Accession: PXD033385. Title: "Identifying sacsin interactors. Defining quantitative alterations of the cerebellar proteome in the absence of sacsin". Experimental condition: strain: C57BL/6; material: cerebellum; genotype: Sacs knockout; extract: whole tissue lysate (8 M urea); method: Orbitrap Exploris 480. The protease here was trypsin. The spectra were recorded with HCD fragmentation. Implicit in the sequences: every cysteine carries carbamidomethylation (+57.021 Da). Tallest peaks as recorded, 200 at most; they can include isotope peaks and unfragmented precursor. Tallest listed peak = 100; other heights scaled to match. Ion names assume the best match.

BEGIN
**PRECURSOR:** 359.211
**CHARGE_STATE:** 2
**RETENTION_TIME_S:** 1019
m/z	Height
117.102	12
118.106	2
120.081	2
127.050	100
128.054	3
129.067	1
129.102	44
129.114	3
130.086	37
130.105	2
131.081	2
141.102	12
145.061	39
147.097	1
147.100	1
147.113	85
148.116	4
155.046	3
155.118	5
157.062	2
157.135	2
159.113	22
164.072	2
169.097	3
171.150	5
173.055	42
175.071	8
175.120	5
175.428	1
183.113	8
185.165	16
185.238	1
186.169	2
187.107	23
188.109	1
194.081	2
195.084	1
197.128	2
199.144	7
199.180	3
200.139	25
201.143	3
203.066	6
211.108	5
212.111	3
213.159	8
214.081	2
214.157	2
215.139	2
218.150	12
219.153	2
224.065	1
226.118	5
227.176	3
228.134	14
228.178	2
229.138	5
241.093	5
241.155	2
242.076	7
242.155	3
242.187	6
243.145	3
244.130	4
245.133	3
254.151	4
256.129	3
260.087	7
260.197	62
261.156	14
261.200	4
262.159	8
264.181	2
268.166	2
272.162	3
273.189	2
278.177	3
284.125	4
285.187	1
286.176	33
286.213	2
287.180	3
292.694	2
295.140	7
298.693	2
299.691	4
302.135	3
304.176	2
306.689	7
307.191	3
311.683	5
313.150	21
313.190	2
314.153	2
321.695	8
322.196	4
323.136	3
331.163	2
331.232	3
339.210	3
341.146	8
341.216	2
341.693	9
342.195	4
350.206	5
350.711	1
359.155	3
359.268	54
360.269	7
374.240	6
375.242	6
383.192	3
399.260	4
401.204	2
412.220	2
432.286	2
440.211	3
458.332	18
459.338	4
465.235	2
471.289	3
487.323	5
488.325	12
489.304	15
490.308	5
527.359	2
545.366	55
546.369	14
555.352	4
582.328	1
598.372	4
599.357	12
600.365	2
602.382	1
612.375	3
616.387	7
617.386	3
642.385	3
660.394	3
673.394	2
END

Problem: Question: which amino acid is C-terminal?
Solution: That is lysine (K).

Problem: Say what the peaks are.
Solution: 129.10 y1-H2O; 130.09 y1-NH3; 130.11 y1-H2O isotope; 145.06 a2; 147.11 y1; 148.12 y1 isotope; 155.05 b2-H2O; 173.06 b2; 242.08 b3-H2O; 242.19 y2-H2O; 260.09 b3; 260.20 y2; 261.20 y2 isotope; 264.18 y5-H2O++; 268.17 internal SVV-H2O; 273.19 y5++; 284.13 internal DSV-H2O; 286.18 internal SVV; 287.18 internal SVV isotope; 302.14 internal DSV; 321.70 y6-H2O++; 322.20 y6-H2O++ isotope; 341.15 b4-H2O; 350.21 prec-H2O++; 350.71 prec-H2O++ isotope; 399.26 internal SVVL; 401.20 internal DSVV; 440.21 b5-H2O; 458.33 y4; 459.34 y4 isotope; 527.36 y5-H2O; 545.37 y5; 546.37 y5 isotope; 642.39 y6-H2O; 660.39 y6

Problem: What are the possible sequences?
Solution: GDSVVLK, 90%